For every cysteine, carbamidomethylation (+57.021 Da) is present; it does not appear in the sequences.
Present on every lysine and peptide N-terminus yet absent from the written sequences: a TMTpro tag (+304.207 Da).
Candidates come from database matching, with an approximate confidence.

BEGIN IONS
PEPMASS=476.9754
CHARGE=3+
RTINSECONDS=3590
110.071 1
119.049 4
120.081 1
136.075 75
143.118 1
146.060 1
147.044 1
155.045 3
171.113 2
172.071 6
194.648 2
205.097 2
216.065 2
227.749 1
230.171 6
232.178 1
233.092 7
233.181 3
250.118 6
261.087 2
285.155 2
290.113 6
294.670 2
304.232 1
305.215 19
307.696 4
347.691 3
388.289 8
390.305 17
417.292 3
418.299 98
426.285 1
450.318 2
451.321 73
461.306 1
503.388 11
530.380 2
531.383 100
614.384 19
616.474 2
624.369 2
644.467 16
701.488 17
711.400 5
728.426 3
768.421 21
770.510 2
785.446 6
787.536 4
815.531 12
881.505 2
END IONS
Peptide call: LILGNYK [confident, 99%]
PTMs: only the fixed ones | Error: +3.2 ppm | Share of listed intensity explained: 87% | Cleavages seen: 6 of 6 | From protein: Long-chain-fatty-acid--CoA ligase 4 (ACSL4, O60488) | Residues: 118-124 | Taxon: Homo sapiens | Precursor neutral mass: 1427.904 Da | Order taken from the database: none
Annotation: b(2) = 531.38, b(1) = 418.30, immonium Y = 136.08, y(1) = 451.32, y(4)-NH3 = 768.42, intact tag = 305.22, y(2) = 614.38, a(1) = 390.31, b(4) = 701.49, b(3) = 644.47, b(5) = 815.53, a(2) = 503.39, y(4) = 785.45, int(GN) = 172.07, y(3)-NH3 = 711.40, a(5) = 787.54, y(2)^2 = 307.70, y(3) = 728.43, y(5)-NH3 = 881.51, int(LG) = 171.11, int(LGN) = 285.16, a(3) = 616.47, int(LG-CO) = 143.12

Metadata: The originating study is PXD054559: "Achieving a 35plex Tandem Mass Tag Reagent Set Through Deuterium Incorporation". Derived from Homo sapiens. Conditions of this sample: material: cells. The enzyme used for digestion was trypsin. These are HCD spectra.